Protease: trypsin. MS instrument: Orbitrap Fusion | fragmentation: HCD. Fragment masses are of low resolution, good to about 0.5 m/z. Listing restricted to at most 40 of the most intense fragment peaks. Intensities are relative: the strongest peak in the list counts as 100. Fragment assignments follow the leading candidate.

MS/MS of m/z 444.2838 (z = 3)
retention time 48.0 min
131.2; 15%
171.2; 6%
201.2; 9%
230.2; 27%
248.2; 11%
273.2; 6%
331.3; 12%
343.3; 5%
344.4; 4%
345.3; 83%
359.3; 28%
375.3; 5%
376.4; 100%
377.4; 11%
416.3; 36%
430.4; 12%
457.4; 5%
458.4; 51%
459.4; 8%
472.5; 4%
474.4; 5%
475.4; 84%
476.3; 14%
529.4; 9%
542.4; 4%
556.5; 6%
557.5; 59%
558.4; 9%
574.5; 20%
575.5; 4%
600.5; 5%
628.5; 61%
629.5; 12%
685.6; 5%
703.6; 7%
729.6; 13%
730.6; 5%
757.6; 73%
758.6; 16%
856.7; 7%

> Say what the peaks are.
376.4: y(1) +K[+229.1629], 475.4: y(2) +V, 574.5: y(3) +V, 703.6: y(4) +E, 359.3: b(1) +[+229.1629]-E, 458.4: b(2) +V, 557.5: b(3) +V, 628.5: b(4) +A, 757.6: b(5) +E, 457.4: y(2)-H2O, 556.5: y(3)-H2O, 685.6: y(4)-H2O, 343.3: y(4)-H2O(2+), 331.3: a(1), 430.4: a(2), 529.4: a(3), 377.4: y(1) iso1, 459.4: b(2) iso1, 476.3: y(2) iso1, 558.4: b(3) iso1, 575.5: y(3) iso1, 629.5: b(4) iso1, 758.6: b(5) iso1

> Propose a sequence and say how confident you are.
[+229.1629]-EVVAEVVK[+229.1629], probability 99%

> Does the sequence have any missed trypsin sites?
None present.

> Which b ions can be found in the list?
b1, b2, b3, b4 and b5.

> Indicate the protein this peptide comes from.
H/ACA ribonucleoprotein complex subunit DKC1 (DKC1, O60832), residues 426 to 433.